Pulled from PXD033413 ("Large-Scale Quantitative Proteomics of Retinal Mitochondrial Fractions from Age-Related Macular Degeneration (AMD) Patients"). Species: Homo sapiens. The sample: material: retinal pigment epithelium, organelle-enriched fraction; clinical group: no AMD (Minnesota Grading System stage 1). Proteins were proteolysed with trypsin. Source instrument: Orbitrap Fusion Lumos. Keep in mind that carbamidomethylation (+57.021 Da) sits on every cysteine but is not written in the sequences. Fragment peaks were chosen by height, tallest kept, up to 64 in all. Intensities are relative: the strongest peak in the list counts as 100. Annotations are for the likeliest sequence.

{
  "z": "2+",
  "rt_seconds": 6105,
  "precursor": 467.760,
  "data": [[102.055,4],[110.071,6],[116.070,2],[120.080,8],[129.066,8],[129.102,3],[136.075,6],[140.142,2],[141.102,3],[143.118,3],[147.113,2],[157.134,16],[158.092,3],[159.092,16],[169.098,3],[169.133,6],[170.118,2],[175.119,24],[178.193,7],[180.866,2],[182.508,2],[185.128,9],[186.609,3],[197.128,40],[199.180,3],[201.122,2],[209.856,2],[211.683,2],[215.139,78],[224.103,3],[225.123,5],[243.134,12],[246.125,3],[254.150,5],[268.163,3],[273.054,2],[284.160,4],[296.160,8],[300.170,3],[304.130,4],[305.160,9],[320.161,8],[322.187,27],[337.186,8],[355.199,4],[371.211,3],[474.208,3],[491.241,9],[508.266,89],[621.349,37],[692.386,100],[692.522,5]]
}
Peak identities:
y1 +R: 175.119
y2 +F: 322.187
y3 +W: 508.266
y4 +L: 621.349
y5 +A: 692.386
b2 +EI: 243.134
y1-NH3: 158.092
y2-NH3: 305.160
y3-NH3: 491.241
b2-H2O: 225.123
b3-H2O: 296.160
a1: 102.055
a2: 215.139
internal IA-CO: 157.134
internal IA: 185.128
internal LW: 300.170
F immonium: 120.080
W immonium: 159.092
Assignment: EIALWFR (prob. 0.99)
Intensity explained: 74%; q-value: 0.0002; Protein: Nucleoside diphosphate kinase 3 (NME3, Q13232); Protein positions: 146-152; Taxon: Homo sapiens; Order not fixed by the main ion series: E1-I2